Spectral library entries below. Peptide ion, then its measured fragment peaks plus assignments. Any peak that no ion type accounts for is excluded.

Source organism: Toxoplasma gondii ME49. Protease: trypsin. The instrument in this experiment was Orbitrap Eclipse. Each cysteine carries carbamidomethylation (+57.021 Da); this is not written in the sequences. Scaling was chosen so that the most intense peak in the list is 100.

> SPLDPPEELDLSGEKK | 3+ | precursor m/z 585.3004
	102.055 <7.6> imm(E)
	129.102 <17.0> y1-H2O
	147.112 <8.6> y1
	157.097 <15.5> a2
	185.092 <16.8> b2
	227.103 <6.9> internal-PE
	229.118 <6.1> internal-LD
	326.172 <10.2> internal-PLD
	413.203 <16.2> b4
	461.274 <7.2> y4
	510.257 <8.8> b5
	548.306 <19.2> y5
	622.826 <10.8> y11^2+
	661.392 <13.5> y6
	662.345 <7.3> y12-H2O^2+
	671.351 <100.0> y12^2+
	681.315 <20.3> internal-PPEELD
	728.875 <6.8> y13^2+
	736.356 <9.3> b7
	776.421 <24.3> y7
	865.395 <23.2> b8
	1018.537 <10.3> y9
	1093.514 <14.1> b10
	1244.627 <14.0> y11
Confidence: 99%

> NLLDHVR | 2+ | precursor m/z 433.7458
	86.096 <100.0> imm(L/I)
	87.055 <6.8> a1
	88.039 <11.5> imm(D)
	110.071 <24.0> imm(H)
	158.092 <4.9> y1-NH3
	175.119 <41.0> y1
	200.139 <65.7> a2
	228.134 <10.2> b2
	274.186 <5.9> y2
	320.182 <7.8> y5^2+
	366.176 <6.6> internal-LDH
	376.724 <5.2> y6^2+
	394.222 <5.5> y3-NH3
	411.246 <52.1> y3
	526.274 <38.2> y4
	639.357 <60.9> y5
Confidence: 99%

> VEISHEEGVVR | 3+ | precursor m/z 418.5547
	102.054 <9.4> imm(E)
	110.070 <65.6> imm(H)
	158.091 <7.8> y1-NH3
	175.118 <40.6> y1
	197.105 <6.8> internal-SH-CO
	201.123 <50.6> a2
	225.097 <31.5> internal-SH
	229.118 <14.4> b2
	257.161 <8.4> y2-NH3
	267.108 <7.7> internal-HE
	274.186 <8.1> y2
	354.139 <8.4> internal-SHE
	413.214 <68.4> y7^2+
	430.277 <33.8> y4
	447.722 <10.4> y8-H2O^2+
	456.730 <42.5> y8^2+
	513.272 <9.0> y9^2+
	559.319 <55.0> y5
	568.788 <16.1> y10-H2O^2+
	670.351 <10.0> y6-H2O
	688.362 <100.0> y6
	825.420 <24.7> y7
	912.453 <45.2> y8
Confidence: 99%

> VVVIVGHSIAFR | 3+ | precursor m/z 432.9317
	110.071 <24.6> imm(H)
	120.081 <100.0> imm(F)
	158.093 <4.2> y1-NH3
	167.093 <7.4> internal-GH-CO
	171.149 <88.9> a2
	173.128 <4.0> internal-SI-CO
	175.119 <19.2> y1
	185.165 <57.5> internal-VI-CO
	195.088 <13.3> internal-GH
	199.144 <45.6> b2
	201.124 <6.2> internal-SI
	213.160 <29.4> internal-VI
	282.119 <4.7> internal-GHS
	294.156 <7.7> internal-VGH
	305.162 <5.4> y2-NH3
	312.229 <4.9> internal-VVI
	338.183 <5.5> internal-HSI
	356.699 <11.3> y6-H2O^2+
	365.704 <31.6> y6^2+
	381.188 <4.4> internal-VGHS
	385.211 <12.1> y7-H2O^2+
	393.225 <12.5> y3
	394.215 <29.5> y7^2+
	434.744 <9.6> y8-H2O^2+
	443.749 <34.4> y8^2+
	500.291 <18.7> y9^2+
	506.308 <20.4> y4
	549.826 <10.9> y10^2+
	575.328 <4.9> y5-H2O
	593.341 <71.9> y5
	730.400 <23.8> y6
	787.421 <98.9> y7
	868.477 <3.9> y8-H2O
	886.488 <94.0> y8
	999.572 <16.2> y9
Confidence: 99%